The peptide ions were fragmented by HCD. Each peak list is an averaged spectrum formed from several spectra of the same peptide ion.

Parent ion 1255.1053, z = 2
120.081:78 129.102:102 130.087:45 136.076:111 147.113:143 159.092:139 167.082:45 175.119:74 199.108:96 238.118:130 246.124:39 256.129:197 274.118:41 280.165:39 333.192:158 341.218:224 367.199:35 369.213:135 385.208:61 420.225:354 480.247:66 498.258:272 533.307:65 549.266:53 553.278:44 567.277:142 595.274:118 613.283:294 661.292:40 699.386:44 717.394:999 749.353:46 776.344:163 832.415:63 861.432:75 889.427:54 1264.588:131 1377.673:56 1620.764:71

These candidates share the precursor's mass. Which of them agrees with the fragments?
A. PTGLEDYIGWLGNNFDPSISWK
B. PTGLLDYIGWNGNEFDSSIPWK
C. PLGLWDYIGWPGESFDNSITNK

A fits best. b and y ions that find a matching peak: 15 for A, 7 for B and 2 for C.

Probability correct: 99%
Annotated peaks: y1 = 147.113 | y2 = 333.192 | y3 = 420.225 | y4 = 533.307 | y6 = 717.394 | y7 = 832.415 | y11 = 1264.588 | y12 = 1377.673 | b2 = 199.108 | b3 = 256.129 | b4 = 369.213 | b5 = 498.258 | b6 = 613.283 | b7 = 776.344 | b8 = 889.427 | y1-H2O = 129.102 | y1-NH3 = 130.087 | y6-H2O = 699.386 | b3-H2O = 238.118 | b5-H2O = 480.247 | b6-H2O = 595.274 | a4 = 341.218 | a8 = 861.432 | SW-CO internal = 246.124 | SW internal = 274.118 | PSIS internal = 385.208 | F immonium = 120.081 | Y immonium = 136.076 | W immonium = 159.092